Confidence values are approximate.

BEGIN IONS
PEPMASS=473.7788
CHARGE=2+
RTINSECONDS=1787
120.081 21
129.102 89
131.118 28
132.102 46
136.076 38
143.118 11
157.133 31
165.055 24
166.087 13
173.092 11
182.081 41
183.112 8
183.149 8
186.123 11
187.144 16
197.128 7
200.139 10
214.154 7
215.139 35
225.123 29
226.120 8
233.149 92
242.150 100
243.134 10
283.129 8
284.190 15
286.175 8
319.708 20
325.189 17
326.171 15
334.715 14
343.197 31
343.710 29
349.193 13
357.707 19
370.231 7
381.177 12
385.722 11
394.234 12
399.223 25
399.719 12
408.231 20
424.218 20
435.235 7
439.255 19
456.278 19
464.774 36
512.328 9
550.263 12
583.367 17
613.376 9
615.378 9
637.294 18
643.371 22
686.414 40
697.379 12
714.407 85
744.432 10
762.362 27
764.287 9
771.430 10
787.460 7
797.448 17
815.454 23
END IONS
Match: KRLNMATL - 0.98
Molecular formula: C40H75N13O11S
Monoisotopic mass: 945.5430 Da
Explained intensity: 37%
Source protein: ATP-dependent RNA helicase A (DHX9, Q08211)
Measured neutral mass: 945.543 Da
Specificity: one end was not made by the enzyme
Stretches of unproven order: K1-N4
Explained peaks: 132.10 -> y1, 215.14 -> y2-18, 233.15 -> y2, 286.18 -> y3-18, 349.19 -> b6-17^2, 357.71 -> b6^2, 399.22 -> b7-18^2, 399.72 -> b7-17^2, 408.23 -> b7^2, 464.77 -> parent-18^2, 512.33 -> b4, 615.38 -> a5, 643.37 -> b5, 686.41 -> a6, 697.38 -> b6-17, 714.41 -> b6, 787.46 -> a7, 797.45 -> b7-18, 815.45 -> b7

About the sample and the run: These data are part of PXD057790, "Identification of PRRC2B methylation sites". Sample: Homo sapiens. Recorded for this sample: strain: HEK 293T; extract: chymotrypsin digest. The peptides come from proteins digested with chymotrypsin. Which instrument and fragmentation? Q Exactive and HCD.